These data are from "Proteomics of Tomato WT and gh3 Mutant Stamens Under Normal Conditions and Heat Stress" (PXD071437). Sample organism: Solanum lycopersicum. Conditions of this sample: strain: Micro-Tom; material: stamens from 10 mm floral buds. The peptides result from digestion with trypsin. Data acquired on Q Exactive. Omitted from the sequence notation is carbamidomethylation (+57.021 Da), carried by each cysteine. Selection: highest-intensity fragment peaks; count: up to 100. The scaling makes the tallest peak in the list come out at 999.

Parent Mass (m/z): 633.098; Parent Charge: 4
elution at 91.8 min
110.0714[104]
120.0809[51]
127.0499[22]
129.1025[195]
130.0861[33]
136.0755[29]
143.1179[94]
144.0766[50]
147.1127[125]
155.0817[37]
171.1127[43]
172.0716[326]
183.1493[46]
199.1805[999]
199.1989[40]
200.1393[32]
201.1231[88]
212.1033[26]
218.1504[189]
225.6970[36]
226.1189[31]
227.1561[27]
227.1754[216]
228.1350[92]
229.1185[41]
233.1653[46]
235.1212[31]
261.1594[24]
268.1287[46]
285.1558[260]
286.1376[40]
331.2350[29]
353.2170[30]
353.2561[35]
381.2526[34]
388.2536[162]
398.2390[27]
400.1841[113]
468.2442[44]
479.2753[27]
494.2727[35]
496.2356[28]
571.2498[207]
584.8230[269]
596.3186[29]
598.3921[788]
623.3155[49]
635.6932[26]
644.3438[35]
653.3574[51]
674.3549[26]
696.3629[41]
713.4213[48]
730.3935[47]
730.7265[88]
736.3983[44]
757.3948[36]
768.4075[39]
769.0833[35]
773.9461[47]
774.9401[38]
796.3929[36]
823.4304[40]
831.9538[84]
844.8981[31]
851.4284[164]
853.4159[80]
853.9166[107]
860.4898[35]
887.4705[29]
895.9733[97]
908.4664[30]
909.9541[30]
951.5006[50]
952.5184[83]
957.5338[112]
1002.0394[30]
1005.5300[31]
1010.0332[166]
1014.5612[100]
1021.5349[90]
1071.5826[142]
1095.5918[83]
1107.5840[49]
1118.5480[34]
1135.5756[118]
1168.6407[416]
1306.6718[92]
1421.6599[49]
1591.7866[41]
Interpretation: IINGLDLEDKLHPGGPFDPLGLAK [99%]
Modified residues: none | Chemical formula: C116H185N29O34 | Bonds covered: 19 of 23
Marked peaks: 199.1805 [a(2)], 598.3921 [y(6)], 1168.6407 [y(12)], 172.0716 [internal-NG], 584.8230 [y(12)++], 285.1558 [internal-ING], 227.1754 [b(2)], 571.2498 [internal-PGGPFD], 129.1025 [y(1)-H2O], 218.1504 [y(2)], 1010.0332 [y(19)++], 388.2536 [y(4)], 1071.5826 [y(11)], 147.1127 [y(1)], 400.1841 [internal-NGLD], 957.5338 [y(9)], 110.0714 [immonium H], 1014.5612 [y(10)], 895.9733 [y(17)++], 143.1179 [internal-GL-CO], 228.1350 [internal-IN], 201.1231 [y(2)-NH3], 730.7265 [y(21)+++ isotope], 952.5184 [y(18)++], 653.3574 [y(13)++], 120.0809 [immonium F], 144.0766 [internal-NG-CO], 713.4213 [y(7)], 730.3935 [y(21)+++], 773.9461 [y(15)++], 171.1127 [internal-GL], 229.1185 [internal-LD], 768.4075 [y(22)+++], 155.0817 [internal-PG], 644.3438 [y(13)-H2O++], 494.2727 [internal-DKLH], 860.4898 [y(8)], 381.2526 [internal-PLGL], 130.0861 [y(1)-NH3], 200.1393 [y(2)-H2O], 235.1212 [internal-HP], 887.4705 [y(17)-NH3++], 331.2350 [y(3)], 398.2390 [b(4)], 479.2753 [y(9)++], 212.1033 [internal-PGG]